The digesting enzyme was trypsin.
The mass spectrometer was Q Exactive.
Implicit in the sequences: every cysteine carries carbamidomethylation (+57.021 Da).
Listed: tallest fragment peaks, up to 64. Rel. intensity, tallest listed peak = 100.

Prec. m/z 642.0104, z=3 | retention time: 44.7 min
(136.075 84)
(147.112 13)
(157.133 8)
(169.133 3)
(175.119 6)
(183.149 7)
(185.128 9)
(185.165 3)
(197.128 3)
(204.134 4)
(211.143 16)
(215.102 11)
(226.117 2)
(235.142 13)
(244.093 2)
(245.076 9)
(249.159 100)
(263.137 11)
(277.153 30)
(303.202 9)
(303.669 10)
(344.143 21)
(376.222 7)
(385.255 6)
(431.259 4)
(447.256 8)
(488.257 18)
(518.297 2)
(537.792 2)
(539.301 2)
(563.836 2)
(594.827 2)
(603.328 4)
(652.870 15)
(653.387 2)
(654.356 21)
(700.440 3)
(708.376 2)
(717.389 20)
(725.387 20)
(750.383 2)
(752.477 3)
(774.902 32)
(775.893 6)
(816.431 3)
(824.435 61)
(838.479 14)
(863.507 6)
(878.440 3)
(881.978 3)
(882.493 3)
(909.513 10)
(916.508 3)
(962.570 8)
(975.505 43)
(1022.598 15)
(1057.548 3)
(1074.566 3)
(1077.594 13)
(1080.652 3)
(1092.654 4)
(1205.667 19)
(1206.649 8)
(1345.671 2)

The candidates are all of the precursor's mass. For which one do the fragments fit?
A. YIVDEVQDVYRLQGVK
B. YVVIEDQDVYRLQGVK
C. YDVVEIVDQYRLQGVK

Option: A; peptide: YIVDEVQDVYRLQGVK. The b and y ion matches total 16 for A, 11 for B and 7 for C.

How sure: confident, 99%
Annotation: Y immonium (136.075), y1 (147.112), internal-VD (215.102), internal-VY-CO (235.142), internal-QD (244.093), internal-DE (245.076), a2 (249.159), internal-VY (263.137), b2 (277.153), y3 (303.202), internal-VDE (344.143), b3 (376.222), y4 (431.259), y9^2 (539.301), y10-NH3^2 (594.827), y10^2 (603.328), y11^2 (652.870), y6 (700.440), y12-H2O^2 (708.376), y12^2 (717.389), y13^2 (774.902), y14^2 (824.435), y7 (863.507), y8 (962.570), y9 (1077.594), y10 (1205.667)